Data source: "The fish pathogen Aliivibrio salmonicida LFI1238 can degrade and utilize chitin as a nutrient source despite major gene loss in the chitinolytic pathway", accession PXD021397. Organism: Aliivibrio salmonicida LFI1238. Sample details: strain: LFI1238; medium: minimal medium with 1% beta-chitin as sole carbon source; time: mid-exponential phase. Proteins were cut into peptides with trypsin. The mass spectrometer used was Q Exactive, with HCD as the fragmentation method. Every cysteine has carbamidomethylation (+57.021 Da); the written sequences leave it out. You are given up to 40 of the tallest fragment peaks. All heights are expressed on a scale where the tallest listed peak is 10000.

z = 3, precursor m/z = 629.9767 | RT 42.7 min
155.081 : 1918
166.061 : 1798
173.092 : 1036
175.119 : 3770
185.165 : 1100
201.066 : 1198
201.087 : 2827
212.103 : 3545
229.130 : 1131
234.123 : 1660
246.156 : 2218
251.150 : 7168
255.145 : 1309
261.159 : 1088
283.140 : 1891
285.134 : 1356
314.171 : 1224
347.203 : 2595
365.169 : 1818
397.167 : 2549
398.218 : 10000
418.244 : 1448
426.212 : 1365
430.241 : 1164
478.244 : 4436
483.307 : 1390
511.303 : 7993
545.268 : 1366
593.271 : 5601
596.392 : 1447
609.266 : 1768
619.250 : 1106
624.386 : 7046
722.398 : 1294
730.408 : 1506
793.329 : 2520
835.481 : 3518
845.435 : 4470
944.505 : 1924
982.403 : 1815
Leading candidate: IHFIIPGGAGGGW[Dioxidation]DMTAR
How sure: 0.85
Close rivals: another sequence or form 0.15
Calculated mass: 1886.9098 Da | Error: -0.8 ppm | Bond coverage: 11 of 17 | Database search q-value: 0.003 | Source protein: Exported protein (VSAL_I2192, B6EIK7) | Position in protein: 35-52 | Taxon: Aliivibrio salmonicida | Observed mass: 1886.908 Da | Residues whose order the peaks leave open: I1-H2, P6-G8, G10-W13
Fragment ions: PG internal = 155.081 | TA internal = 173.092 | y1 = 175.119 | PGG internal = 212.103 | y2-NH3 = 229.130 | y2 = 246.156 | b2 = 251.150 | FI internal = 261.159 | PGGA internal = 283.140 | HF internal = 285.134 | y3 = 347.203 | y6-H2O²⁺ = 397.167 | b3 = 398.218 | b8²⁺ = 418.244 | y4 = 478.244 | a4 = 483.307 | b4 = 511.303 | y5 = 593.271 | a5 = 596.392 | b5 = 624.386 | y6-H2O = 793.329 | b8 = 835.481 | y9 = 982.403